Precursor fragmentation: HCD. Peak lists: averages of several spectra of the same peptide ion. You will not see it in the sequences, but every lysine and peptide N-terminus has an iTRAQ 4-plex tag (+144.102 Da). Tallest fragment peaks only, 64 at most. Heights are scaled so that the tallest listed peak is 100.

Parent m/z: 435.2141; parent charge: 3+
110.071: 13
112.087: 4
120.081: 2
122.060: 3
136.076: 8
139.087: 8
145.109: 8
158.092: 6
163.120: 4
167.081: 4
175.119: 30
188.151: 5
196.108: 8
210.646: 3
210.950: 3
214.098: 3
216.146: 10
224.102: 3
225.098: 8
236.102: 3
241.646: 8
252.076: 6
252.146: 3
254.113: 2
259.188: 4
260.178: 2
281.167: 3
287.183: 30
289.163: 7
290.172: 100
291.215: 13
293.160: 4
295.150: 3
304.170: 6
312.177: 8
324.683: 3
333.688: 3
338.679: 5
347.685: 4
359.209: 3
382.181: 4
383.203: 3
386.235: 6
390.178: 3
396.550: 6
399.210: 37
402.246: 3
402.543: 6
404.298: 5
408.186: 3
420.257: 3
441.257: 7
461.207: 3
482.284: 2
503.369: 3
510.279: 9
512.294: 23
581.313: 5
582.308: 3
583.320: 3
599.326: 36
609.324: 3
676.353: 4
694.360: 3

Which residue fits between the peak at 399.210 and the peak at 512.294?
They sit 113.084 apart, and that matches leucine or isoleucine (L/I) (residue mass 113.084).

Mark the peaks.
  175.119 y1
  312.177 y2
  399.210 y3
  512.294 y4
  599.326 y5
  216.146 b1
  287.183 b2
  441.257 b4
  158.092 y1-NH3
  295.150 y2-NH3
  382.181 y3-NH3
  581.313 y5-H2O
  383.203 y7-H3PO4++
  510.279 b5-H3PO4
  694.360 b7-H3PO4
  188.151 a1
  259.188 a2
  225.098 internal SH
  110.071 H immonium
  112.087 R-NH3 immonium
  145.109 tag ion
  582.308 y5-H2O isotope

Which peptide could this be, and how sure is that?
AAPGS[+79.9663]PSLSHR
Reliability: 95%

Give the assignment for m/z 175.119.
Assignment for m/z 175.119: y1, i.e. the last residue (R), charge 1+.